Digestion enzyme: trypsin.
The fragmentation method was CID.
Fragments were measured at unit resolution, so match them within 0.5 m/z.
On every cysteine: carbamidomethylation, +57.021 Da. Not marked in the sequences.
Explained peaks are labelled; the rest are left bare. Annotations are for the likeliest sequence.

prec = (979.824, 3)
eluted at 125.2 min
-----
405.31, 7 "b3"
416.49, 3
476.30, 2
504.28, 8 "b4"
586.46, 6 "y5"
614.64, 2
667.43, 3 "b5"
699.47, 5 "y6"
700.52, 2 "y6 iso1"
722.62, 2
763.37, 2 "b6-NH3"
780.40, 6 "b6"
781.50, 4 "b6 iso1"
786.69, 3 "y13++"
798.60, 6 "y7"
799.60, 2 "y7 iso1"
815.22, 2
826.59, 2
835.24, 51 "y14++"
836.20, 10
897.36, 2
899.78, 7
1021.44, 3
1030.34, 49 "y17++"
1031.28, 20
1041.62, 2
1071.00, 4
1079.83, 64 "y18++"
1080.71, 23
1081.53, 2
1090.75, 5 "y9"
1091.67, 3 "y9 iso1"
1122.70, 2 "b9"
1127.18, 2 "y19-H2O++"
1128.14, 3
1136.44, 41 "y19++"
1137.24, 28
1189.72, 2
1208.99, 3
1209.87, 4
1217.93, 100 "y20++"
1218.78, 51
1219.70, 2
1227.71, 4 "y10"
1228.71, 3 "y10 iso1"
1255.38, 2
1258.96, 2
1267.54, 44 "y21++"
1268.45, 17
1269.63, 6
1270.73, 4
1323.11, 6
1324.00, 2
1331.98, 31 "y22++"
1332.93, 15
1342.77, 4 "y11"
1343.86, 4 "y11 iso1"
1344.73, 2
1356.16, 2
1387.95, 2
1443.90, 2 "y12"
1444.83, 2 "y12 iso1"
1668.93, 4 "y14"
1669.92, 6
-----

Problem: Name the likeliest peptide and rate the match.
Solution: M[Oxidation]QEVYIVDQFPQTDHYEVLGLLQR
Chance of being right: 99%
Alternatives: -

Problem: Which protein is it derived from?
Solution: Uncharacterized RNA methyltransferase Bd2056 (Bd2056, Q6MLF5, Bdellovibrio bacteriovorus), residues 362 to 385.